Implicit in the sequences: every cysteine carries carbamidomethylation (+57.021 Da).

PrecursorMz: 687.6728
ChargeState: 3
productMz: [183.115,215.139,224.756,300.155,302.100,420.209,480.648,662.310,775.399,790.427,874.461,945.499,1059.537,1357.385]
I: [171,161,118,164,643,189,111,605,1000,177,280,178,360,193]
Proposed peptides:
  GDEVSTTAQINAVINQESGK, 90%
Modified residues: none
Elemental formula: C84H141N25O35
Monoisotopic mass: 2060.0022 Da
Precursor mass error: -2.7 ppm
Intensity explained: 75%
Cleavages seen: 7 of 19
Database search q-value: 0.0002
Measured neutral mass: 2059.997 Da
Order taken from the database: G1-E3, V4-I10, N15-Q16, E17-K20
Interpreted peaks:
- 302.100: b3
- 420.209: y4
- 662.310: y6
- 775.399: y7
- 874.461: y8
- 945.499: y9
- 1059.537: y10

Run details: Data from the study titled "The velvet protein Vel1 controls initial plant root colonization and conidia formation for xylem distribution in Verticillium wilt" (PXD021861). Sample origin: Verticillium dahliae JR2. Sample details: strain: JR2; material: mycelium; medium: potato dextrose medium; time: 72 h growth; extract: GFP-Trap affinity pull-down. The sample was digested using trypsin. Acquired on Q Exactive HF. Multiply charged fragments may be listed at their singly charged m/z, since the data were charge-deconvoluted.